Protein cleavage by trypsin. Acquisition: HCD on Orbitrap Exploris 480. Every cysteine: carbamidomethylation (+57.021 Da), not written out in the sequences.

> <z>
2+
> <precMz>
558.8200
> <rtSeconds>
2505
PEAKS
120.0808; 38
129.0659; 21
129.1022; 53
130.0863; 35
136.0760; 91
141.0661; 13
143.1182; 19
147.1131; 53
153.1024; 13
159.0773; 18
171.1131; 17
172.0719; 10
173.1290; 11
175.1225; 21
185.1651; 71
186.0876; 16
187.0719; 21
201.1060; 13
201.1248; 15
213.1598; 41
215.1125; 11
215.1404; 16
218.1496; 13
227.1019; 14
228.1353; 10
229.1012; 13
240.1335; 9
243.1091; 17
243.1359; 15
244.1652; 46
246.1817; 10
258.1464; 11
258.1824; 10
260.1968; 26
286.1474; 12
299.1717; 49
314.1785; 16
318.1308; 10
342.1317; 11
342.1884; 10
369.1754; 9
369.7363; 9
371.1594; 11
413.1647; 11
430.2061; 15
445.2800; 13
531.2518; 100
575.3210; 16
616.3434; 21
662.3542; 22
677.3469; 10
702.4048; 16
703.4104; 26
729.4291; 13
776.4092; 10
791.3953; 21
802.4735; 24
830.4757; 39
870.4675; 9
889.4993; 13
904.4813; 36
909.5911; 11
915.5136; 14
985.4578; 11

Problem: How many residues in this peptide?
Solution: Peptide length = 10 residues.

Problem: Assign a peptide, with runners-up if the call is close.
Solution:
- IVIESPMVTK	0.98

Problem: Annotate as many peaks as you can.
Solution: 129.1022 y_1-H2O; 130.0863 y_1-NH3; 147.1131 y_1; 185.1651 a_2; 213.1598 b_2; 575.3210 y_5; 662.3542 y_6; 791.3953 y_7; 904.4813 y_8

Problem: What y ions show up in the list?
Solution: y1, y5, y6, y7 and y8.

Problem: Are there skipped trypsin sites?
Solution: No.